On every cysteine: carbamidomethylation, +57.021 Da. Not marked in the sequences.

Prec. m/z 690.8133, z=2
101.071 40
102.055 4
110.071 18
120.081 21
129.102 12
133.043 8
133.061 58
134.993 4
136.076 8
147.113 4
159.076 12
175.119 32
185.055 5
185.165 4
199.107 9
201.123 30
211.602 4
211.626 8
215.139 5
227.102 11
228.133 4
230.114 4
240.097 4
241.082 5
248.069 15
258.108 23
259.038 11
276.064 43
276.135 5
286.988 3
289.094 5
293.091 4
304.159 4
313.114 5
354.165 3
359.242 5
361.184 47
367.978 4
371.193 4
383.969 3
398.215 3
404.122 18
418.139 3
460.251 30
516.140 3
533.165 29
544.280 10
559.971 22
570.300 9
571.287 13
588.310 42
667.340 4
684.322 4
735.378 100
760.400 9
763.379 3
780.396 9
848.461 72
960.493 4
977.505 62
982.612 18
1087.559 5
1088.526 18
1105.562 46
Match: DCQELFQVGER 99%
Elemental formula: C57H89N17O21S | Monoisotopic mass: 1379.6140 Da | Mass error: -1.4 ppm | Taxon: Homo sapiens | Residues the ladder does not order: D1-C2
Fragment assignments: y1+ (175.119); y2+ (304.159); y3+ (361.184); y4+ (460.251); y5+ (588.310); y6+ (735.378); y7+ (848.461); y8+ (977.505); y9+ (1105.562); b2+ (276.064); b3+ (404.122); b4+ (533.165); y5-H2O+ (570.300); y5-NH3+ (571.287); y9-H2O+ (1087.559); y9-NH3+ (1088.526); y9-H2O++ (544.280); b4-NH3+ (516.140); a2+ (248.069); internal QV (228.133); internal QE-CO (230.114); internal QE-H2O (240.097); internal QE (258.108); internal FQ (276.135); internal CQ (289.094); internal QEL (371.193); internal CQE (418.139); imm Q (101.071); imm E (102.055); imm F (120.081); imm C(cam) (133.043)

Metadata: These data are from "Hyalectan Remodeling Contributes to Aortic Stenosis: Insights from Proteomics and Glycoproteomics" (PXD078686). The biological source of the sample is Homo sapiens. Conditions of this sample: material: aortic valve leaflet; extract: 4 M guanidine hydrochloride extract (core matrisome), deglycosylated. Digestion protease: trypsin. Acquisition: HCD on Q Exactive HF.